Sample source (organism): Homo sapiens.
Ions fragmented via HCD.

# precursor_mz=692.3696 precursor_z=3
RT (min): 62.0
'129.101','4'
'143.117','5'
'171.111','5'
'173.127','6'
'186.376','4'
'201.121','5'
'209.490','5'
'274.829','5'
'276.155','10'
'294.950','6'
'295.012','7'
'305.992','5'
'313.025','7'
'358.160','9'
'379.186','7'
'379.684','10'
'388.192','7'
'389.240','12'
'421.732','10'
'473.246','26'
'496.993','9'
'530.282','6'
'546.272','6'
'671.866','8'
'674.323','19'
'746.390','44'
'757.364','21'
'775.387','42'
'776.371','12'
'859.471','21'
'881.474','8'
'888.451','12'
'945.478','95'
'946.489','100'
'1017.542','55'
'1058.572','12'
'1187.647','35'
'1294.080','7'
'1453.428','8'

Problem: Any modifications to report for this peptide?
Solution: Yes, list oxidation on M3.

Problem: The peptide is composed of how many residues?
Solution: Number of residues: 18.

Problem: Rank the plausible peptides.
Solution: REM(ox)LQTLGLASIDELIEK (almost certain)

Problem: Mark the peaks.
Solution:
ion	m/z
y1-H2O	129.101
internal-LG-CO	143.117
internal-LG	171.111
internal-SI-CO	173.127
internal-SI	201.121
y2	276.155
internal-IDE	358.160
b6-H2O²⁺	379.186
b6-NH3²⁺	379.684
b6²⁺	388.192
y3	389.240
y7-NH3²⁺	421.732
b8²⁺	473.246
b4	546.272
b5	674.323
y6	746.390
b6-H2O	757.364
b6	775.387
y7	859.471
b7	888.451
b8	945.478
b8 isotope	946.489
y9	1017.542
b9	1058.572
y11	1187.647

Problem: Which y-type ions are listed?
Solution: y2, y3, y6, y7, y9 and y11.

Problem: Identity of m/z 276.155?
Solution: The peak at m/z 276.155 is assigned to y2, which represents the last 2 residues (EK), charge 1+.